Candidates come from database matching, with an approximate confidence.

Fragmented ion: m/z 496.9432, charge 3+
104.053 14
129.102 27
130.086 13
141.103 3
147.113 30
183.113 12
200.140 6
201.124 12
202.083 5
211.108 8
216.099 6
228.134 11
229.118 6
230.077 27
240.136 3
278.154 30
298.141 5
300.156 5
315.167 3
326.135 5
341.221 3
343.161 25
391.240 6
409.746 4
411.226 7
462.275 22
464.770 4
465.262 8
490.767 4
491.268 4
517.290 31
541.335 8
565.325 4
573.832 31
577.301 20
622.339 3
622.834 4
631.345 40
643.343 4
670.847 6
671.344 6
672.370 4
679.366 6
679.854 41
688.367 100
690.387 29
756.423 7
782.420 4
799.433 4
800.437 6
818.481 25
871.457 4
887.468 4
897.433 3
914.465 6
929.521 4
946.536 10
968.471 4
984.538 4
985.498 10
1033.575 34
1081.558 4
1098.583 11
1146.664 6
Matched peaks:
mz,ion
147.113,y1
278.154,y2
391.240,y3
462.275,y4
577.301,y5
690.387,y6
818.481,y7
409.746,y7 2+
946.536,y8
1033.575,y9
517.290,y9 2+
1146.664,y10
573.832,y10 2+
631.345,y11 2+
688.367,y12 2+
228.134,b2
343.161,b3
671.344,b6
799.433,b7
1098.583,b10
129.102,y1-H2O
130.086,y1-NH3
672.370,y6-H2O
929.521,y8-NH3
464.770,y8-H2O 2+
465.262,y8-NH3 2+
565.325,y10-NH3 2+
622.339,y11-H2O 2+
622.834,y11-NH3 2+
679.366,y12-H2O 2+
679.854,y12-NH3 2+
211.108,b2-NH3
326.135,b3-NH3
1081.558,b10-NH3
200.140,a2
315.167,a3
643.343,a6
491.268,p-NH3 3+
183.113,internal-LS-H2O
201.124,internal-LS
202.083,internal-ND-CO
216.099,internal-SQ
229.118,internal-DL
230.077,internal-ND
300.156,internal-LDA
104.053,M immonium
Suggested sequence: INDLSQKLDALMK
How sure: secure
Chemical formula: C64H113N17O21S | Calculated monoisotopic mass: 1487.8018 Da | Mass error: +4.0 ppm | Matched intensity: 89% | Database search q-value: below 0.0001 | Protein's organism: Methanococcus maripaludis

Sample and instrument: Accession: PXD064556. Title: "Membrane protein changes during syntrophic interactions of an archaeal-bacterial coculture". Species in the dataset: Nitratidesulfovibrio vulgaris str. Hildenborough and Methanococcus maripaludis S2. The sample: treatment: monoculture; material: whole cells; medium: CCMA medium, anaerobic, 37 °C; time: stationary phase. The protease used was trypsin. Acquired on Orbitrap Exploris 480 with HCD.